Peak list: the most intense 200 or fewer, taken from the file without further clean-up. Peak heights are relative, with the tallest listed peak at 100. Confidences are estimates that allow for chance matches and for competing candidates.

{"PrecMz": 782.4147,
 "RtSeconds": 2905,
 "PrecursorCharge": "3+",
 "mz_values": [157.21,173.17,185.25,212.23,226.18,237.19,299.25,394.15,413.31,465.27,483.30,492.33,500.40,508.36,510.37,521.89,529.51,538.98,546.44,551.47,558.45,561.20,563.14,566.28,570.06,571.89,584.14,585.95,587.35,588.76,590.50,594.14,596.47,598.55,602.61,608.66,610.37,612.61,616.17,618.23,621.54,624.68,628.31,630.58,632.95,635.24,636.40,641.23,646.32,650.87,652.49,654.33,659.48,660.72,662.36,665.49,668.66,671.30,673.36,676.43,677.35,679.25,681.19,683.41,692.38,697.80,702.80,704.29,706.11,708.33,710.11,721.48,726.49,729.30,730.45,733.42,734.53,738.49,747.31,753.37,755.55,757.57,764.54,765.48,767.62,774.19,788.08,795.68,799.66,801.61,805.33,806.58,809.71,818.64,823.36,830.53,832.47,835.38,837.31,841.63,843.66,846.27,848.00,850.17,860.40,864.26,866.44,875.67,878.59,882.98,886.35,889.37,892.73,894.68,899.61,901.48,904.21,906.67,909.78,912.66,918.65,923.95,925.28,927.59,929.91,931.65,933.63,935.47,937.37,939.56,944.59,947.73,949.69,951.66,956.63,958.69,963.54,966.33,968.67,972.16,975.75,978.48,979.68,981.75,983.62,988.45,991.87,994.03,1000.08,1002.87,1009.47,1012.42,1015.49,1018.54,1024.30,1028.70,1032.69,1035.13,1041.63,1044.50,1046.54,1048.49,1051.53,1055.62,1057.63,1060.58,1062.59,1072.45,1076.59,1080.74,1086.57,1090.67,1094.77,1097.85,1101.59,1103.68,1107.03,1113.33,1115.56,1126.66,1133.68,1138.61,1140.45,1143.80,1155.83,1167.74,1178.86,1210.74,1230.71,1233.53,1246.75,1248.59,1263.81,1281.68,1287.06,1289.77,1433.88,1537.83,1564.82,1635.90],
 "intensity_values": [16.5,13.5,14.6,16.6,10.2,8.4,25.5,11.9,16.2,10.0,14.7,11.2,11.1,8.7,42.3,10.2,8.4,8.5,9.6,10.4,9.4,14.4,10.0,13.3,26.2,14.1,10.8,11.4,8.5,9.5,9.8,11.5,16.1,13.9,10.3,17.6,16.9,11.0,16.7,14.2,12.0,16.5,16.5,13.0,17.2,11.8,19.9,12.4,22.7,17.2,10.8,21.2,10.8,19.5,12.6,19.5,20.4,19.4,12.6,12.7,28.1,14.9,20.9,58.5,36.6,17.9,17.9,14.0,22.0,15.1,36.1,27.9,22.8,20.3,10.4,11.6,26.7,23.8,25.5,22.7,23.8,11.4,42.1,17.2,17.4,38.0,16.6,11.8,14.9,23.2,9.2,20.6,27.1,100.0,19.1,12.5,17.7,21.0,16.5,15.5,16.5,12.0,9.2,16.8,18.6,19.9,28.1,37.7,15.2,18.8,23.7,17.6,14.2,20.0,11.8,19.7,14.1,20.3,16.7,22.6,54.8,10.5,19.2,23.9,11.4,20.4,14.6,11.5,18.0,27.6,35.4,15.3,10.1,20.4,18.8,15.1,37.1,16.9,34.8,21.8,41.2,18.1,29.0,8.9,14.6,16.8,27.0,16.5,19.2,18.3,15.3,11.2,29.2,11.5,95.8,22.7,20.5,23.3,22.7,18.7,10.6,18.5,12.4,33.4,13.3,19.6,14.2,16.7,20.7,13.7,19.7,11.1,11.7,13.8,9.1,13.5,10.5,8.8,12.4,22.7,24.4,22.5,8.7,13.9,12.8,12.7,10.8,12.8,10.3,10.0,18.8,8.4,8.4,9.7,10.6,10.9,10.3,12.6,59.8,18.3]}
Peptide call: ALNPNSIAPGYNGPLKEVPHEK
Chance of being right: 99%
Modifications: none; Molecular formula: C105H165N29O32; Mass error: +2.0 ppm; Explained intensity: 23%; Cleavages seen: 14 of 21; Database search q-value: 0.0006; Source protein: Myozenin-3 (MYOZ3, A0A6J0UYA4); Organism: Pogona vitticeps; Precursor neutral mass: 2344.222 Da
Ions assigned: a2 157.21; b2 185.25; b3 299.25; y3 413.31; b5-H2O or y4-H2O 492.33; y4 or b5 510.37; y11++ 624.68; y19+++ 683.41; b7-H2O 692.38; y12++ 706.11; y13++ 734.53; y6 738.49; y14-H2O++ 774.19; y15++ 818.64; y7 866.44; b9 878.59; y17++ or b18++ 918.65; b10 935.47; y18++ 975.75; y8 979.68; y19++ 1024.30; y9 1076.59; y10 1133.68; y14 1564.82; y15 1635.90

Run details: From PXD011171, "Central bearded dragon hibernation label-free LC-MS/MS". Taxonomy: Pogona vitticeps. For digestion, trypsin was used. Data acquired on Orbitrap Fusion Lumos. The fragment scans are low resolution (about ±0.5 m/z).